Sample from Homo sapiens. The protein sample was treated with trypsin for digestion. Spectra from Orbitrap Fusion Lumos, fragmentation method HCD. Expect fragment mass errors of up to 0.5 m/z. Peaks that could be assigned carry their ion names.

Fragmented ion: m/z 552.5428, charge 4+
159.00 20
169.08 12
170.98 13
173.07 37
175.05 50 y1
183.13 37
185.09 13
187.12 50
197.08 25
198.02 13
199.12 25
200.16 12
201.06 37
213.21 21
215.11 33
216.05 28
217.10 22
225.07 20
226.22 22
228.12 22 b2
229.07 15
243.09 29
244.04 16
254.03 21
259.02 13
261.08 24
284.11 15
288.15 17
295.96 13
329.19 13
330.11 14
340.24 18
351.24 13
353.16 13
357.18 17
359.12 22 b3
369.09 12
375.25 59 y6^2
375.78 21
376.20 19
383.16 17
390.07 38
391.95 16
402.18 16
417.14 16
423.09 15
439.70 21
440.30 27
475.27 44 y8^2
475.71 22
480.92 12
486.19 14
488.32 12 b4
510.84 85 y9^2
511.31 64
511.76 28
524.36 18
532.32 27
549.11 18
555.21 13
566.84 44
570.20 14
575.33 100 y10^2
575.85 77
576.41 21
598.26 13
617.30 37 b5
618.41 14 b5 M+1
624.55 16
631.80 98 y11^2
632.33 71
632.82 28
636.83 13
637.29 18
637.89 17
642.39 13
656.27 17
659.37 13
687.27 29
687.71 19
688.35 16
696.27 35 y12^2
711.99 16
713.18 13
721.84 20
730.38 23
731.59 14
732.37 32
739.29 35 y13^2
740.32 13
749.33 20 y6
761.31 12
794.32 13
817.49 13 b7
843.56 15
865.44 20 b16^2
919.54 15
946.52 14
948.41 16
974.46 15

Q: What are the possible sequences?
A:
- VKMEEISQLEAAESIAFRR [0.99]

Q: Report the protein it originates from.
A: Unconventional myosin-IXb (MYO9B, Q13459), residues 1890 to 1908.

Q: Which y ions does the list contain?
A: y1, y6, y8, y9, y10, y11, y12 and y13.

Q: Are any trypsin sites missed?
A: 2 missed, following K2 and R18.